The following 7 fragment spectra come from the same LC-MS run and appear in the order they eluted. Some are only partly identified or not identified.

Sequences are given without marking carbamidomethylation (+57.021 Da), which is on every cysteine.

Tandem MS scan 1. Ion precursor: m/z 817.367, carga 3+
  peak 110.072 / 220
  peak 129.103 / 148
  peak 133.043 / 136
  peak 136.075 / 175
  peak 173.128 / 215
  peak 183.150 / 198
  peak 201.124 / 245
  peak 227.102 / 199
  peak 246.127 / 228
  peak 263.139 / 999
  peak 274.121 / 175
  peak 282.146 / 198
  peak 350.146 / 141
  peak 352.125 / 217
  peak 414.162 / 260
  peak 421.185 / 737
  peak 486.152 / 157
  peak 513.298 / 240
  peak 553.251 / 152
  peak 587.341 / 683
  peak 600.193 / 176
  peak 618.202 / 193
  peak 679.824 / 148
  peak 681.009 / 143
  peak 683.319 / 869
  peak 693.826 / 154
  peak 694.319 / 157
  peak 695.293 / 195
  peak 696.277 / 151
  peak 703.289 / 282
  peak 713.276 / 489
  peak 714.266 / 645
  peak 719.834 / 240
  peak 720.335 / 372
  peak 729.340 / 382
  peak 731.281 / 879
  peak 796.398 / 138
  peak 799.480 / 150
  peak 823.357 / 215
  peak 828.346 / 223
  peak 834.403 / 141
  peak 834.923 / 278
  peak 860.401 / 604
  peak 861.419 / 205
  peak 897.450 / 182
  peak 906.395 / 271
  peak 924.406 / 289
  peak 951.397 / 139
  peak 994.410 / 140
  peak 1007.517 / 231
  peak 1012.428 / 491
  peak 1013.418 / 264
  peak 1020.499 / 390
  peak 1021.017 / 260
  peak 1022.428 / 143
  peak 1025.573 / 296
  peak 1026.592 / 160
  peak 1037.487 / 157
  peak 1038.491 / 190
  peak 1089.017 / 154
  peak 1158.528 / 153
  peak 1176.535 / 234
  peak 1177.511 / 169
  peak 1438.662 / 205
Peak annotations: immonium H 110.072 | y2 263.139 | internal PPS 282.146 | internal PDH 350.146 | internal PGSGD 414.162 | internal PDHA 421.185 | b5-H2O 486.152 | b6-H2O 600.193 | b6 618.202 | y6 683.319 | a7 703.289 | b7-H2O 713.276 | b7-NH3 714.266 | y14^2+ 719.834 | y14^2+ 13C 720.335 | b7 731.281 | y7 796.398 | b8 828.346 | y17^2+ 860.401 | y8 897.450 | b10-H2O 994.410 | b10 1012.428 | y14 1438.662
Assignment: EN[+0.9840]GSDNLPPSPGSGDQTLPDHAPF (confidence 0.80)

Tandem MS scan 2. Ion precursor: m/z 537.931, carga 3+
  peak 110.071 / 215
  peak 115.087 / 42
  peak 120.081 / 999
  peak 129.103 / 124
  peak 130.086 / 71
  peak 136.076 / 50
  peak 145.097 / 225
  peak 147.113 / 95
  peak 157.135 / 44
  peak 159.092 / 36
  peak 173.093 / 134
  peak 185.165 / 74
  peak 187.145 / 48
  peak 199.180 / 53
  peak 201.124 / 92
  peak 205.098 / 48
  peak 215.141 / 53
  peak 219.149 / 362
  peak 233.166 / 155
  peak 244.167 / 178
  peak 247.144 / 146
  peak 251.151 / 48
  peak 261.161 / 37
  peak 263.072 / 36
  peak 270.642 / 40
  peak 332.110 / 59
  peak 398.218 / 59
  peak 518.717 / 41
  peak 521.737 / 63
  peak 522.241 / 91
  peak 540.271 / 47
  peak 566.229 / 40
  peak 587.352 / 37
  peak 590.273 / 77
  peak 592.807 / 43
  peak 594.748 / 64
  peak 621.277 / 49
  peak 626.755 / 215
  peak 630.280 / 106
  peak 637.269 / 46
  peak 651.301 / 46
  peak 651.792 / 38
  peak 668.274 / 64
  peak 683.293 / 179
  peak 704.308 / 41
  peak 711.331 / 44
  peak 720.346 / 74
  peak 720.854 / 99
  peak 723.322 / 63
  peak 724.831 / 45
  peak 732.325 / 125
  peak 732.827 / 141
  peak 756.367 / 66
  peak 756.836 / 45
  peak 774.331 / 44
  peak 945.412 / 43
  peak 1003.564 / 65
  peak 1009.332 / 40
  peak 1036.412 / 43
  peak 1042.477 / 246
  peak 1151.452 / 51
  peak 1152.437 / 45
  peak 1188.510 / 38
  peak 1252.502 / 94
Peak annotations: immonium H 110.071 | immonium F 120.081 | a2 145.097 | b2 173.093 | y4^2+ 270.642 | internal FLH 398.218 | y8^2+ 521.737 | y4 540.271 | y9^2+ 590.273 | y11-H2O^2+ 711.331 | y11^2+ 720.346 | y11^2+ 13C 720.854 | y7 945.412 | y8 1042.477
Assignment: TAFLHPEEFPHMR (confidence 0.50)

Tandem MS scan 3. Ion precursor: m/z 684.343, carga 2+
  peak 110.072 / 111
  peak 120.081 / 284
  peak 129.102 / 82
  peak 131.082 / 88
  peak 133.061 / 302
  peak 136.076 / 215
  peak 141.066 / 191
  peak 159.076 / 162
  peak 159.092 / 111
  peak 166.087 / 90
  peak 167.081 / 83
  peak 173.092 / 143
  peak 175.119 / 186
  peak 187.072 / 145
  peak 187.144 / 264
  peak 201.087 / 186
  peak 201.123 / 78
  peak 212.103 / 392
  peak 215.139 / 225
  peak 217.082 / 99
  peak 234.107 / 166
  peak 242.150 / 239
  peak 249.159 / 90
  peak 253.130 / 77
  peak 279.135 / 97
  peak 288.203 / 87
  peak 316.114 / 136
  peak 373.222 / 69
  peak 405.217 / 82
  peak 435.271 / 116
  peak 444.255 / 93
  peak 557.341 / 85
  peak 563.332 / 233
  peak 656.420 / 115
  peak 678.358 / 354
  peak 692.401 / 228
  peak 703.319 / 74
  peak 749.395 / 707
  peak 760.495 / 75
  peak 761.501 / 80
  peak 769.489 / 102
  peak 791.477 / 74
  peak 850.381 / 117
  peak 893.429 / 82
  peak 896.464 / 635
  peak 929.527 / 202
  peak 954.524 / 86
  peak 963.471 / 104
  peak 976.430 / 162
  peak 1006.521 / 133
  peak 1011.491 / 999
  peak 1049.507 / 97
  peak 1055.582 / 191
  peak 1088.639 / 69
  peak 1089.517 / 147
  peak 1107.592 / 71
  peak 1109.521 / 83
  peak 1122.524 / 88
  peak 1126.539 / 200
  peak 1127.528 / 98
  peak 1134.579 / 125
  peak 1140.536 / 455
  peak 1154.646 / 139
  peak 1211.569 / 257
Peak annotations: immonium H 110.072 | immonium F 120.081 | y1 133.061 | immonium Y 136.076 | y2-NH3 217.082 | y2 234.107 | b3 242.150 | b4 405.217 | y6 703.319 | y7 850.381 | y8 963.471 | b9 1006.521 | y9-NH3 1109.521 | y9 1126.539 | b10 1134.579
Assignment: GAIYIFHGFQTN (confidence 0.99)
Monoisotopic mass: 1366.6670 Da

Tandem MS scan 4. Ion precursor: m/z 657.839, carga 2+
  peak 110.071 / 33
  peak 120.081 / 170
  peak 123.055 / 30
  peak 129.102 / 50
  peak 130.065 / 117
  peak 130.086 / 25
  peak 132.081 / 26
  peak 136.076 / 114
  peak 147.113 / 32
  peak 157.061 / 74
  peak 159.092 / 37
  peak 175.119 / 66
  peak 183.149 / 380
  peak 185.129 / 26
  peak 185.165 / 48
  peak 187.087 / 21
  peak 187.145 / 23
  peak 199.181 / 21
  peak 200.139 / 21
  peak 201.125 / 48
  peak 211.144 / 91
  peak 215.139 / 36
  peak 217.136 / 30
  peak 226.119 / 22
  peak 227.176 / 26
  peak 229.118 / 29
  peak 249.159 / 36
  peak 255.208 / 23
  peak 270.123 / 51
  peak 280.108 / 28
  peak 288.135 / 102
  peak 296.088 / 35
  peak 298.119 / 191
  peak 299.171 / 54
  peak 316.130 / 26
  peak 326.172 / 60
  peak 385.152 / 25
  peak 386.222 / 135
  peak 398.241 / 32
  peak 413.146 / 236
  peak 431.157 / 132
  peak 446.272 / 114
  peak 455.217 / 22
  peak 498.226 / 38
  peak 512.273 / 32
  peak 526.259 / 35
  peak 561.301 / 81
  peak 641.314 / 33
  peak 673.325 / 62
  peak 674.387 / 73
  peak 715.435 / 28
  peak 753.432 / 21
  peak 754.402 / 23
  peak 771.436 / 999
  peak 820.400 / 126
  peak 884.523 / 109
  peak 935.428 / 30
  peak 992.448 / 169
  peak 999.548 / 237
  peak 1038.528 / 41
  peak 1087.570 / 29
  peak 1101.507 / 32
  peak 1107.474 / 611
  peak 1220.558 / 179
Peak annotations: immonium W 159.092 | y1 175.119 | internal LP-CO 183.149 | internal TL-CO 187.145 | internal DL-CO 201.125 | internal LP 211.144 | internal TL 215.139 | internal DL 229.118 | a2 288.135 | b2-H2O 298.119 | b2 316.130 | internal DLP 326.172 | y7^2+ 386.222 | b3-H2O 413.146 | b3 431.157 | y4 446.272 | y5 561.301 | y6 674.387 | y7-H2O 753.432 | y7 771.436 | y8 884.523 | y9 999.548
Assignment: EWDLPLDGTLR (confidence 0.99)
Monoisotopic mass: 1313.6616 Da

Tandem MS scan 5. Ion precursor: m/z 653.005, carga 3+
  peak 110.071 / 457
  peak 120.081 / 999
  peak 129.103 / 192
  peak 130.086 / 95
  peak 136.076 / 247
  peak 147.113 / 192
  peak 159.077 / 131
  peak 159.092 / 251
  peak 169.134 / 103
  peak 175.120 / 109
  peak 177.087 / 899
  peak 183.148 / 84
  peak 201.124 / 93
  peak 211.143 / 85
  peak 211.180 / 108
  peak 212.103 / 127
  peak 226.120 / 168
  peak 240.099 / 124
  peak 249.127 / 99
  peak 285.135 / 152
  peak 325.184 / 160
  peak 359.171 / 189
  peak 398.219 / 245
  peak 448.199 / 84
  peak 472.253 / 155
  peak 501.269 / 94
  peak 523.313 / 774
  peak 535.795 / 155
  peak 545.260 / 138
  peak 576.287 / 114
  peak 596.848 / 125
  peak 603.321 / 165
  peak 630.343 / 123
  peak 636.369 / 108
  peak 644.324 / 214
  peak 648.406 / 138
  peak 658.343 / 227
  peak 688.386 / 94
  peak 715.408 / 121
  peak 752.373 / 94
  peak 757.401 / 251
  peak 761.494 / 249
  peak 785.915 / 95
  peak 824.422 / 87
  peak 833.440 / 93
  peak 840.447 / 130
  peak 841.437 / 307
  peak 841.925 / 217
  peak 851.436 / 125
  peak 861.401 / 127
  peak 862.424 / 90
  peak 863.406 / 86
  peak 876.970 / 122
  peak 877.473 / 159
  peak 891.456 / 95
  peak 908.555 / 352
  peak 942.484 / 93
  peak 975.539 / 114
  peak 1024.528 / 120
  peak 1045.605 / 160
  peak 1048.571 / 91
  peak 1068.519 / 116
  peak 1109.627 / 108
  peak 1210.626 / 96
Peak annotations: immonium H 110.071 | immonium F 120.081 | y2-H2O 159.077 | immonium W 159.092 | y2 177.087 | a2 183.148 | b2 211.143 | b3 325.184 | internal PNF 359.171 | internal NFW 448.199 | b4 472.253 | y5 501.269 | a5 630.343 | b5 658.343 | y7 752.373 | b6 757.401 | y8-H2O 833.440 | b7-H2O 840.447 | b14^2+ 841.437 | y8 851.436 | b8-NH3 942.484
Assignment: IPNFWVTTFVNHPQVSA (confidence 0.99)
Monoisotopic mass: 1955.9894 Da

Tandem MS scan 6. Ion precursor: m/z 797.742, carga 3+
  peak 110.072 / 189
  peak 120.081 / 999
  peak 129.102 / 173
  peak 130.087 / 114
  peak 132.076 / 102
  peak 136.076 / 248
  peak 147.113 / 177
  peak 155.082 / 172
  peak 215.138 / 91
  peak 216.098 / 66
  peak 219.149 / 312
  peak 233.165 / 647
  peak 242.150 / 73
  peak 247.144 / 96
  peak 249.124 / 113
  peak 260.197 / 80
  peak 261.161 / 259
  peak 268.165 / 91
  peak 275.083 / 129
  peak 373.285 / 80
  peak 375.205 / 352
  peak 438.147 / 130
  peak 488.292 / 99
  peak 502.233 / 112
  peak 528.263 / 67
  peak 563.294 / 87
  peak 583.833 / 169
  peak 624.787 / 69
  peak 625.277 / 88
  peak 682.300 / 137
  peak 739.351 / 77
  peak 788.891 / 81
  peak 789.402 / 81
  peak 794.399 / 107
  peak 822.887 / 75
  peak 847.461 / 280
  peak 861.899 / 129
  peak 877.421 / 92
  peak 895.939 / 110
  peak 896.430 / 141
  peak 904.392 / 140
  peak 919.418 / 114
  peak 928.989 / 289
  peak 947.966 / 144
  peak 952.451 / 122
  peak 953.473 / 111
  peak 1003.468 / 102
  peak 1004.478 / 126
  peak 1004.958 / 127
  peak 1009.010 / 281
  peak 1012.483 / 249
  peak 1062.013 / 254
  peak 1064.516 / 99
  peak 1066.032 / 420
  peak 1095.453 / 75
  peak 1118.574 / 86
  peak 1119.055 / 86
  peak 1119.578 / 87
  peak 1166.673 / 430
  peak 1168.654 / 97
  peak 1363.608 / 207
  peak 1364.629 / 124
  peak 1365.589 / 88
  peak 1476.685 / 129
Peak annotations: immonium H 110.072 | immonium F 120.081 | y1-H2O 129.102 | y1-NH3 130.087 | y1 147.113 | a2 219.149 | b2 247.144 | b3 375.205 | b4 488.292 | y11^2+ 624.787 | y12^2+ 682.300 | y16^2+ 895.939 | y17^2+ 952.451 | b18^2+ 1009.010 | y19-NH3^2+ 1064.516 | y12 1363.608 | y13 1476.685
Assignment: FVQLINTVLN[+0.9840]GDQHFMSALDK (confidence 0.90)
Monoisotopic mass: 2390.1940 Da

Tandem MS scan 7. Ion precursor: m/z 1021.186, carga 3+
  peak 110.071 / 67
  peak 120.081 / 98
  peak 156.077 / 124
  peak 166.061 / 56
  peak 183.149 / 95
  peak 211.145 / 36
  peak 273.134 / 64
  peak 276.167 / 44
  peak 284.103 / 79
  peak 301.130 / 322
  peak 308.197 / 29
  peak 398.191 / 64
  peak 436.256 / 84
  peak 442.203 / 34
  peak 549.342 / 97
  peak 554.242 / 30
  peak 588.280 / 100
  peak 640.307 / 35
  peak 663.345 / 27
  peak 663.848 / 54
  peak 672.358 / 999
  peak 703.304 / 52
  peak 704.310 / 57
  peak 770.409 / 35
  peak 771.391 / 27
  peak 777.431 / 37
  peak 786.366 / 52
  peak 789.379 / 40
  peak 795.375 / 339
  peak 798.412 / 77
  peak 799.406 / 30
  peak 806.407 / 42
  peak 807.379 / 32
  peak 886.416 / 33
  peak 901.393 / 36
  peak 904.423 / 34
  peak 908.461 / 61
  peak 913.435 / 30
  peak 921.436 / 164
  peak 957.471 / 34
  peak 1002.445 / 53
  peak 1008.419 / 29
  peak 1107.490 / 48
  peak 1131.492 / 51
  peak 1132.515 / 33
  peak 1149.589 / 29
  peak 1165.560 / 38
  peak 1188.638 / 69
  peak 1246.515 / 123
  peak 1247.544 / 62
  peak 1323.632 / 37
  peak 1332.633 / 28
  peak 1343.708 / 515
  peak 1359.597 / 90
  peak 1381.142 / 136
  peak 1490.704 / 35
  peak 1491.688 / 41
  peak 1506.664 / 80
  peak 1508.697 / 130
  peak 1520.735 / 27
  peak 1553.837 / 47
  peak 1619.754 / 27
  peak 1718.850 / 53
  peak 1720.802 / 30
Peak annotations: immonium H 110.071 | immonium F 120.081 | y1 156.077 | internal PL-CO 183.149 | internal PL 211.145 | internal PLP 308.197 | y7^2+ 398.191 | internal QPLP 436.256 | y4 442.203 | internal PPLQI 549.342 | internal PFGTGQ 588.280 | internal PQQSAQ 640.307 | y12-H2O^2+ 663.345 | y12-NH3^2+ 663.848 | y12^2+ 672.358 | y14^2+ 777.431 | b8-NH3 789.379 | y7 795.375 | b8 806.407 | b9-NH3 904.423 | y8 908.461 | b9 921.436 | y10 1149.589 | b11 1165.560 | b13 1323.632 | y12 1343.708 | b15-H2O 1490.704 | b15-NH3 1491.688 | b15 1508.697 | y14 1553.837 | b17 1718.850
Assignment: LSSSFGNLDPFGTGQPLPPLQIPQQSAQH (confidence 0.90)
Monoisotopic mass: 3060.5305 Da

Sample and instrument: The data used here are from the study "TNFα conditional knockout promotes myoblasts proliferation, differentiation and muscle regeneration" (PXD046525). Organism: Mus musculus. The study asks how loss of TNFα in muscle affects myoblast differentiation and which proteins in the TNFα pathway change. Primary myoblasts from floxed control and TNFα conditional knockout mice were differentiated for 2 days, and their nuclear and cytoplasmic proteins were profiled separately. Sample details: material: primary myoblasts; genotype: floxed control (Tnf flox); time: 2 days differentiation; extract: cytoplasmic protein fraction. Digestion of the proteins employed trypsin. Fragmentation: HCD; instrument: Orbitrap Exploris 480.